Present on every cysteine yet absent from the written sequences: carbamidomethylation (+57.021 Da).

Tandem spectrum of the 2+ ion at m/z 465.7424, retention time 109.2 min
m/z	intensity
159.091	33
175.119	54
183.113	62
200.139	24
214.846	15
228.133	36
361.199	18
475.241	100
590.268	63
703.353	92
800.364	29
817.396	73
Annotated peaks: 175.119: y1 +R, 361.199: y2 +W, 475.241: y3 +N, 590.268: y4 +D, 703.353: y5 +I, 817.396: y6 +N, 228.133: b2 +LN, 800.364: y6-NH3, 200.139: a2, 159.091: immonium W
ID: LNIDNWR [99%]
Molecular formula: C41H63N13O12 | Monoisotopic mass: 929.4719 Da | Error: -1.8 ppm | Matched intensity: 87% | Bonds covered: 6 of 6 | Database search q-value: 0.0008

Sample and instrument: Recorded for this sample: organism: Trichodesmium; material: colonies of mixed morphology; setting: open ocean surface, subtropical Atlantic; extract: SDS protein extract, tryptic digest. Digestion protease: trypsin. Spectra were acquired on Q Exactive HF.